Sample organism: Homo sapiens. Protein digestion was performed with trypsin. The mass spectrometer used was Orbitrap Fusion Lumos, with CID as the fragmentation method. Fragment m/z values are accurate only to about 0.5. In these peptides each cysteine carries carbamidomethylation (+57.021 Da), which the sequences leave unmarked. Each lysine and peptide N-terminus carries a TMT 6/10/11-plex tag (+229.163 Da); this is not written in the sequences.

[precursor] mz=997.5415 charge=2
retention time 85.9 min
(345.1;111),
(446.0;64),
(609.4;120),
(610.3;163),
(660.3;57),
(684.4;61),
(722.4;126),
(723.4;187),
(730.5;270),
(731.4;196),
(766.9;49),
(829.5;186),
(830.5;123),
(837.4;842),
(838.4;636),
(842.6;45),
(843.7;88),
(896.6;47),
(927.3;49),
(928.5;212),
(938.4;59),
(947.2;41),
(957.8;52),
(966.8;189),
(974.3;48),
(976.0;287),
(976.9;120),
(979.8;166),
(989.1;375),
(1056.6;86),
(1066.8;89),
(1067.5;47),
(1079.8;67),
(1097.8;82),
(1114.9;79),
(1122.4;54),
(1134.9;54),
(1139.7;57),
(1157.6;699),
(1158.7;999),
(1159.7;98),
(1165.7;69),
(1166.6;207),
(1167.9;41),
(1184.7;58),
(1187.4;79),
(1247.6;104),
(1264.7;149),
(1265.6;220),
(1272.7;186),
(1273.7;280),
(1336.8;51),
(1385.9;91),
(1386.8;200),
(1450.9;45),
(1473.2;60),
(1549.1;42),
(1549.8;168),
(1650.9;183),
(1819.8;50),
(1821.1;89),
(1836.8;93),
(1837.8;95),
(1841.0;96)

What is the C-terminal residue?
R, arginine.

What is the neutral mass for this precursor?
1993.068 Da; that is (m/z − 1.00728) times 2.

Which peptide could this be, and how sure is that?
DTYLDTQVVGQTGVIR
Match confidence: 0.99

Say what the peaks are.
{"345.1": "b1", "609.4": "b3", "684.4": "y13-H2O++", "722.4": "b4", "730.5": "y7", "829.5": "y8", "830.5": "y8 isotope", "837.4": "b5", "928.5": "y9", "938.4": "b6", "1056.6": "y10", "1139.7": "y11-H2O", "1157.6": "y11", "1165.7": "b8", "1247.6": "b9-NH3", "1264.7": "b9", "1272.7": "y12", "1385.9": "y13"}